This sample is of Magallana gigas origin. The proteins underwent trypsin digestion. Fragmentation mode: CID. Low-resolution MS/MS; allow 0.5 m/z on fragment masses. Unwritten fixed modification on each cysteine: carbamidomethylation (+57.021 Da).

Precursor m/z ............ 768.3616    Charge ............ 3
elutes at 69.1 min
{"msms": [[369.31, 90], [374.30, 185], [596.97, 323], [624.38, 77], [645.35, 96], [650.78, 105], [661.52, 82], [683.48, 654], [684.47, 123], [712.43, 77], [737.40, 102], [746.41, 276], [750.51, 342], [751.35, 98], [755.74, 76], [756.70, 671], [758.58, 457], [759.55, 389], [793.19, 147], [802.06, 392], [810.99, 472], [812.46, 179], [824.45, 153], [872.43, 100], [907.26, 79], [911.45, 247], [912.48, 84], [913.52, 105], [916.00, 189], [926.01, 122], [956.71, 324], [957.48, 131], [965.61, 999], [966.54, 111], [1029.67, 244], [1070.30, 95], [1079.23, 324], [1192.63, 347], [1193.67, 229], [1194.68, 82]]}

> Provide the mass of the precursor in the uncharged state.
Neutral mass = 3 × (m/z − 1.00728) = 2302.063 Da.

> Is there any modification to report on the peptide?
The answer is no.

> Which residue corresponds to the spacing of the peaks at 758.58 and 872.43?
Difference 113.85, in line with asparagine (N) (residue mass 114.04).

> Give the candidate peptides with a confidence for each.
HESYGAINSNDSDTEPLVQVK
Estimated confidence: 0.99

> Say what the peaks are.
374.30 [y3], 645.35 [b6], 683.48 [y6], 684.47 [y6 13C], 737.40 [b14-H2O^2], 746.41 [b14^2], 758.58 [b7], 802.06 [b15-H2O^2], 810.99 [b15^2], 812.46 [y7], 872.43 [b8], 913.52 [y8], 916.00 [b17^2], 956.71 [b18-H2O^2], 965.61 [b18^2], 1029.67 [b19^2], 1070.30 [b20-H2O^2], 1079.23 [b20^2]

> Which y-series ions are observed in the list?
y3, y6, y7 and y8.